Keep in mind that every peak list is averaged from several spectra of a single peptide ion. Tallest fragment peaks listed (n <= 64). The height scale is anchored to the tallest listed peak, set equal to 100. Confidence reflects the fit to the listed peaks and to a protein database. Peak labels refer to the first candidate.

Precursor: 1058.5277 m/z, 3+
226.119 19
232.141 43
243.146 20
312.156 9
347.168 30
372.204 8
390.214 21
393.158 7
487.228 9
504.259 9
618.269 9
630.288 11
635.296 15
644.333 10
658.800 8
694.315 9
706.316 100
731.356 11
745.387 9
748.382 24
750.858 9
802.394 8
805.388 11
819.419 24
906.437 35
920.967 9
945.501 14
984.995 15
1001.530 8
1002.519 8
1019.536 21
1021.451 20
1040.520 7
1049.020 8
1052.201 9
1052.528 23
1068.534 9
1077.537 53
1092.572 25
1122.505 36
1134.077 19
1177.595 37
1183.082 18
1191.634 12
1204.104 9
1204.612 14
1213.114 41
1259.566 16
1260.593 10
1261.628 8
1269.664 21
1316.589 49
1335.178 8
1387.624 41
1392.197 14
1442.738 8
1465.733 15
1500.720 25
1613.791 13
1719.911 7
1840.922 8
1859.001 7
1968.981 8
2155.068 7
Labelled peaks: 232.14 = y2 | 347.17 = y3 | 706.32 = y6 | 805.39 = y7 | 1021.45 = y9 | 1122.51 = y10 | 1259.57 = y11 | 630.29 = y11 2+ | 1316.59 = y12 | 658.80 = y12 2+ | 1387.62 = y13 | 694.32 = y13 2+ | 1500.72 = y14 | 750.86 = y14 2+ | 1613.79 = y15 | 1840.92 = y18 | 920.97 = y18 2+ | 1968.98 = y20 | 985.00 = y20 2+ | 243.15 = b2 | 390.21 = b3 | 504.26 = b4 | 635.30 = b5 | 748.38 = b6 | 819.42 = b7 | 1019.54 = b9 | 1040.52 = y21-H2O 2+ | 1261.63 = y26-NH3 2+ | 226.12 = b2-NH3 | 372.20 = b3-H2O | 487.23 = b4-NH3 | 618.27 = b5-NH3 | 731.36 = b6-NH3 | 802.39 = b7-NH3 | 1001.53 = b9-H2O | 1002.52 = b9-NH3 | 1052.53 = precursor-H2O 3+ | 393.16 = FNM internal
Best hit: NKFNMLASIGQ[Deamidated]GAGGLLLAGHTDTVPFDDGR
Reliability: fair
Not ruled out: NKFN[Deamidated]MLASIGQGAGGLLLAGHTDTVPFDDGR (speculative)
The site of the modification is ambiguous.
Species: Escherichia coli

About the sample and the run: The analysed material came from Escherichia coli. Fragmentation technique: HCD.